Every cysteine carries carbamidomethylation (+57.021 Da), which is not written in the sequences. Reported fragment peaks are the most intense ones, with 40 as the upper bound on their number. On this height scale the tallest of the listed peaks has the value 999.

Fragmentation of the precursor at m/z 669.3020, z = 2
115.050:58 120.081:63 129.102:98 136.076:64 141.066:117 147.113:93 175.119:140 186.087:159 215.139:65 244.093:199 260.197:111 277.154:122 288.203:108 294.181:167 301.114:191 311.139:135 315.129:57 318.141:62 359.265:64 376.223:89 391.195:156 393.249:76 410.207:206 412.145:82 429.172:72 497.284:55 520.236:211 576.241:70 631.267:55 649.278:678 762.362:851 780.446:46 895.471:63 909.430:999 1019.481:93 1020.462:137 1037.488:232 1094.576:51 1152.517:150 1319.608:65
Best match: GGADQFIEESER
Reliability: near certain, 99%
Alternative assignments: none
Chemical formula: C55H84N16O23; Monoisotopic mass: 1336.5895 Da; Share of listed intensity explained: 71%; Bond coverage: 9 of 11; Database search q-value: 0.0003; Order not fixed by the main ion series: S10-E11
Peaks accounted for:
175.12  y1
391.20  y3
520.24  y4
649.28  y5
762.36  y6
909.43  y7
1037.49  y8
1152.52  y9
115.05  b2
186.09  b3
301.11  b4
429.17  b5
576.24  b6
631.27  y5-18
1019.48  y8-18
1020.46  y8-17
412.15  b5-17
244.09  int. DQ
315.13  int. ADQ
120.08  immonium F

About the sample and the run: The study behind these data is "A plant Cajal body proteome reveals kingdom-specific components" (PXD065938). The sample analysed here came from Nicotiana benthamiana. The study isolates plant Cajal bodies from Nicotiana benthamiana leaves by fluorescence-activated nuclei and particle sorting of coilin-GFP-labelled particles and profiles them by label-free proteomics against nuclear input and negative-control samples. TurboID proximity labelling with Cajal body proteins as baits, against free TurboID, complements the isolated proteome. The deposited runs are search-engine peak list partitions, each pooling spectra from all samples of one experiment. Sample conditions: material: leaf nuclear fractions and isolated Cajal bodies; extract: fluorescence-activated sorted nuclei and particles, crosslink reversed; method: label-free, Orbitrap Exploris 480, top20 HCD; pooled peak list. Digestion protease: trypsin. The software merged each recognised isotope cluster into one peak at charge 1.